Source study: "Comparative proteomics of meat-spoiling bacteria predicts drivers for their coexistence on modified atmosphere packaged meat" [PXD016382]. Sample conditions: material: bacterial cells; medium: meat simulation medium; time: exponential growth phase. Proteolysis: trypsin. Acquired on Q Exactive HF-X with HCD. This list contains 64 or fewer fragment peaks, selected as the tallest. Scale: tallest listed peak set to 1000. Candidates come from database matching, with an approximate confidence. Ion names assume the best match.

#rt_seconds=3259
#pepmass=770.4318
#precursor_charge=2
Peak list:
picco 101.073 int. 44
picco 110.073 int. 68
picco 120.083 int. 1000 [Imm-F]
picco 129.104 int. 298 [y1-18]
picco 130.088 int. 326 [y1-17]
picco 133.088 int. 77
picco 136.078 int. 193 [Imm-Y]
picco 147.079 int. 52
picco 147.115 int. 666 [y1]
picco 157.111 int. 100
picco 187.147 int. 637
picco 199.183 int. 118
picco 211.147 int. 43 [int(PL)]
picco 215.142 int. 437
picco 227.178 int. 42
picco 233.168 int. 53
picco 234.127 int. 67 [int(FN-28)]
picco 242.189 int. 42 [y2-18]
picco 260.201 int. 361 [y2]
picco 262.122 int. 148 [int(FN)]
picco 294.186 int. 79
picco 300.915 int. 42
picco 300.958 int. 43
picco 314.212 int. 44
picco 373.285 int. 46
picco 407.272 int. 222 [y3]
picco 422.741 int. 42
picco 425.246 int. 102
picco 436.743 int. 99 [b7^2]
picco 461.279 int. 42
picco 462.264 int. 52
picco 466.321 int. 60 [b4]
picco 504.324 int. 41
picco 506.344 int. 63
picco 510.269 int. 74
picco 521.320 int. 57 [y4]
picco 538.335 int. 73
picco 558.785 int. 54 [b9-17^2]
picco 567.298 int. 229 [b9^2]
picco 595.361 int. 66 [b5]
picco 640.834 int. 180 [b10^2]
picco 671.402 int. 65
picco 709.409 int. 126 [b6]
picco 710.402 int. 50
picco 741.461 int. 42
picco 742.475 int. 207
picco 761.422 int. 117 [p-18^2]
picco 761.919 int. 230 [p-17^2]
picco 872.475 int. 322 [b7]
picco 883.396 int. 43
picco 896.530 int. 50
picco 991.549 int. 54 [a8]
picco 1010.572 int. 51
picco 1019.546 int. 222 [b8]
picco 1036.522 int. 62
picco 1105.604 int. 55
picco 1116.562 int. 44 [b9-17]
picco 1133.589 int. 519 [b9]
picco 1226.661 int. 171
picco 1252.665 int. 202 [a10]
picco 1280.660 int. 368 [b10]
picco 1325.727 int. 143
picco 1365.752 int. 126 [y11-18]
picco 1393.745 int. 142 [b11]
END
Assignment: RPLVENYFNFIK - confident
PTMs: none
Molecular formula: C74H110N18O18
Theoretical neutral mass: 1538.8245 Da
Cleavages seen: 8 of 11
Measured neutral mass: 1538.849 Da
Residues whose order the peaks leave open: R1-V4